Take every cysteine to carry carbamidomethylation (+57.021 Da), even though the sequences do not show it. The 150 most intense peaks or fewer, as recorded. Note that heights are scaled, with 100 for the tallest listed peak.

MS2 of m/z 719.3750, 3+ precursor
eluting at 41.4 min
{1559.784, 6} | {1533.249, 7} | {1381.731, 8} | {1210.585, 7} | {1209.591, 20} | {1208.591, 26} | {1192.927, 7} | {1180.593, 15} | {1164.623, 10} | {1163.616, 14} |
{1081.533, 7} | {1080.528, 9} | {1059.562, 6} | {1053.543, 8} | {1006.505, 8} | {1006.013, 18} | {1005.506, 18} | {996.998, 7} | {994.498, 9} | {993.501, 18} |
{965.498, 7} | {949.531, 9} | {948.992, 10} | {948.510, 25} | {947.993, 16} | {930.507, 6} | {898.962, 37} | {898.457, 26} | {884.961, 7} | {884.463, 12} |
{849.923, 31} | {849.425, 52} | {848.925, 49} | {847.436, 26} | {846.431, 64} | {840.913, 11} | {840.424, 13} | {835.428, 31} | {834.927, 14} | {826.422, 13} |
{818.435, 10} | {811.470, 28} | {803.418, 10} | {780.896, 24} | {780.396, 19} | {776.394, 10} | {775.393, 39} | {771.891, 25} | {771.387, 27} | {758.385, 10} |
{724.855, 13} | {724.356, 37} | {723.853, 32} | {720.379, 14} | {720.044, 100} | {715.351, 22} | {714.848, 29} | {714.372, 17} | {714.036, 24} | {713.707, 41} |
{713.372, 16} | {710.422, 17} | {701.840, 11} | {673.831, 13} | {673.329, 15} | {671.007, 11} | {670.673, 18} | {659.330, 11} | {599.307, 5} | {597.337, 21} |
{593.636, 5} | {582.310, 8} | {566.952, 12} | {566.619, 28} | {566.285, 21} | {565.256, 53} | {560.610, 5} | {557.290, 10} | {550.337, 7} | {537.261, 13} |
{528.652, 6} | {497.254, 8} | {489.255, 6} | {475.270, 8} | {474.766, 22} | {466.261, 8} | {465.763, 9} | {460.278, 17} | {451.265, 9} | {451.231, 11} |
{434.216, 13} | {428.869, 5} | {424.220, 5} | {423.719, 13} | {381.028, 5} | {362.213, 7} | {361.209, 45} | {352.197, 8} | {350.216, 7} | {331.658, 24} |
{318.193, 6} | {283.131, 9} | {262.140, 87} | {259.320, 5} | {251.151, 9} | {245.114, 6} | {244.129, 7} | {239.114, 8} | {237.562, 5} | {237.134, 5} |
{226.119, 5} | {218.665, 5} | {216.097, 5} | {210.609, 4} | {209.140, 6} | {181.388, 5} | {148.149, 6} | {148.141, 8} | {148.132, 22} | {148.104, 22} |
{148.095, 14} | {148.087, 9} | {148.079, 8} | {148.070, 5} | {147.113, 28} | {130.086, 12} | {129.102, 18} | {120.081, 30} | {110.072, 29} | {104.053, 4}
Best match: RNYMPLAFSQHTIHVVDK
Chance of being right: 0.99
Chemical formula: C97H150N28O26S; Precursor error: +1.6 ppm; Explained intensity: 71%; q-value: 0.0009; Protein match: Isoform 3 of Dynactin subunit 4 (DCTN4, Q9UJW0-3); Residues: 171-188; Organism: Homo sapiens; Stretches of unproven order: R1-Y3
Explained peaks: Imm-M (104.053); Imm-H (110.072); Imm-F (120.081); y1-H2O (129.102); y1-NH3 (130.086); y1 (147.113); internal-HV-CO (209.140); internal-SQ (216.097); internal-HV (237.134); internal-HT (239.114); y2-H2O (244.129); y2-NH3 (245.114); internal-IH (251.151); y2 (262.140); b4++ (283.131); b5++ (331.658); internal-HTI (352.197); y3 (361.209); y3 isotope (362.213); b7++ (423.719); b7++ isotope (424.220); b3 (434.216); internal-HVVD (451.231); internal-TIHV (451.265); y4 (460.278); y8-H2O++ (465.763); y8-H2O++ isotope (466.261); y8++ (474.766); y8++ isotope (475.270); internal-HTIH (489.255); b8++ (497.254); a4 (537.261); b4 (565.256); y10++ (582.310); y5 (597.337); b11++ (673.329); b11++ isotope (673.831); y6 (710.422); parent-H2O+++ (713.372); parent-NH3+++ (713.707); parent-NH3+++ isotope (714.036); parent-NH3+++ 2nd isotope (714.372); b12-H2O++ (714.848); b12-H2O++ isotope (715.351); b12++ (723.853); b12++ isotope (724.356); b12++ 2nd isotope (724.855); b13-H2O++ (771.387); b13-H2O++ isotope (771.891); b6 (775.393); b6 isotope (776.394); b13++ (780.396); b13++ isotope (780.896); y7 (811.470); a7 (818.435); b7 (846.431); b7 isotope (847.436); b14++ (848.925); b14++ isotope (849.425); b14++ 2nd isotope (849.923); b15++ (898.457); b15++ isotope (898.962); b16++ (947.993); a8 (965.498); b8 (993.501); b8 isotope (994.498); b17-NH3++ (996.998); b17++ (1005.506); b17++ isotope (1006.013); y9-NH3 (1059.562); b9 (1080.528); b9 isotope (1081.533); y10 (1163.616); y10 isotope (1164.623); a10 (1180.593); b10 (1208.591); b10 isotope (1209.591); b10 2nd isotope (1210.585); y12 (1381.731); b13 (1559.784)

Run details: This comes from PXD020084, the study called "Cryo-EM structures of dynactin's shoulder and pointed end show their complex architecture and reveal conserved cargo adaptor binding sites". In terms of species, the sample is from Homo sapiens. The sample: run type: fraction series; material: purified dynactin complex from brain; treatment: BS3 crosslinking; dose: 1.5 mM BS3; time: 2 hours crosslinking at 4 °C; extract: strong cation exchange crosslink enrichment; fraction: SCX fractions 22-23. The sample was digested using trypsin. Data were collected on Orbitrap Fusion Lumos.